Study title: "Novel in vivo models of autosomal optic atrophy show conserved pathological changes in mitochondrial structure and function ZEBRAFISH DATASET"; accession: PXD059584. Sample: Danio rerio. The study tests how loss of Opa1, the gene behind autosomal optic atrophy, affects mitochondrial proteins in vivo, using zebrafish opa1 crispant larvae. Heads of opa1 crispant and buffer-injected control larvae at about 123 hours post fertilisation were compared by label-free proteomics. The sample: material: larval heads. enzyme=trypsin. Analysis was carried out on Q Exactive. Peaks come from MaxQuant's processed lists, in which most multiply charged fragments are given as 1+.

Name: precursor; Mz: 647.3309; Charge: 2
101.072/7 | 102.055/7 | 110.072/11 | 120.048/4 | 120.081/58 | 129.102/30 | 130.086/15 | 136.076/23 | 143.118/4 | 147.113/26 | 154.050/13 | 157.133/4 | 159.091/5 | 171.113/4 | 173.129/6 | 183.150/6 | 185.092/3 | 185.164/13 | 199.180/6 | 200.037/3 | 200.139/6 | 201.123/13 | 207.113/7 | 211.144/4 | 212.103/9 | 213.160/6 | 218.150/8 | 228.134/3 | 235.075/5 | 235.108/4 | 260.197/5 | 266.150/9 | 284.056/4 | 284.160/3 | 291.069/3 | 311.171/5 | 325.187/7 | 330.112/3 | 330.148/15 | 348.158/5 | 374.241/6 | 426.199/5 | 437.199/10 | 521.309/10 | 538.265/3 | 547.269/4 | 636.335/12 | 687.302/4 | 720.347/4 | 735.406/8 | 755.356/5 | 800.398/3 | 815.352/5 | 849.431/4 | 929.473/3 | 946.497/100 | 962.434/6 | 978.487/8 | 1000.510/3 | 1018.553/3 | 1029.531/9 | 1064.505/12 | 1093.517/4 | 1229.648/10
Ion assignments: y1 147.113; y2 260.197; y3 374.241; y4 521.309; y5 636.335; y6 735.406; y8 946.497; y9++ 547.269; b2 201.123; b3 348.158; y1-H2O 129.102; y1-NH3 130.086; y8-NH3 929.473; y9-CH4SO 1029.531; y9-H2O++ 538.265; b3-CH4SO 284.160; b3-H2O 330.148; a2 173.129; int(NL-CO) 200.139; int(PN) 212.103; int(NL) 228.134; int(SM[Oxidation]) 235.075; int(PNV) 311.171; int(PNVD) 426.199; imm(F) 120.081
Best match: ISM[Oxidation]PNVDFNLK
Posterior probability: 0.99
Lower-ranked matches: none found
Mods: oxidation on M3
Chemical formula: C57H92N14O18S
Monoisotopic mass: 1292.6435 Da
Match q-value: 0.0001
Organism: Danio rerio
Observed mass: 1292.647 Da
Order not shown by the fragments: I1-S2, P4-N5